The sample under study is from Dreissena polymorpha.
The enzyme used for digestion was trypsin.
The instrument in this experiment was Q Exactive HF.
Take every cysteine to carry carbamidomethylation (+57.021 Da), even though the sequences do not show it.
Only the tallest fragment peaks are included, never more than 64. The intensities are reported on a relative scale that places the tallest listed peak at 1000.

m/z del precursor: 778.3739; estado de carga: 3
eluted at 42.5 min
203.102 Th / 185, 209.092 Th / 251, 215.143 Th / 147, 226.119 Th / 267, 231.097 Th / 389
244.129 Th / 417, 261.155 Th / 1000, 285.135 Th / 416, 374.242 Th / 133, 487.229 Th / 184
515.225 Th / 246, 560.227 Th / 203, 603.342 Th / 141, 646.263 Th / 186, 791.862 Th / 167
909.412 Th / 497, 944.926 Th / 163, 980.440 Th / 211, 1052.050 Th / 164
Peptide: TEFHMNQYNDRPGVQAAINK (confidence 90%)
Modified residues: none
Chemical formula: C100H153N31O32S
Calculated mass: 2332.1019 Da
Precursor error: -0.9 ppm
Matched intensity: 75%
Cleavages seen: 7 of 19
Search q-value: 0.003
Protein match: Uncharacterized protein (DPMN_176532, A0A9D4E9N2)
Protein positions: 556-575
Order not shown by the fragments: T1-E2, F3-H4, N6-Q15, N19-K20
Identified fragments:
203.102 Th / 185 [a2], 209.092 Th / 251 [?], 215.143 Th / 147 [?], 226.119 Th / 267 [?], 231.097 Th / 389 [b2]
244.129 Th / 417 [y2-17], 261.155 Th / 1000 [y2], 285.135 Th / 416 [internal FH], 374.242 Th / 133 [y3], 487.229 Th / 184 [a4]
515.225 Th / 246 [b4], 560.227 Th / 203 [?], 603.342 Th / 141 [?], 646.263 Th / 186 [b5], 791.862 Th / 167 [?]
909.412 Th / 497 [b15^2+], 944.926 Th / 163 [b16^2+], 980.440 Th / 211 [b17^2+], 1052.050 Th / 164 [?]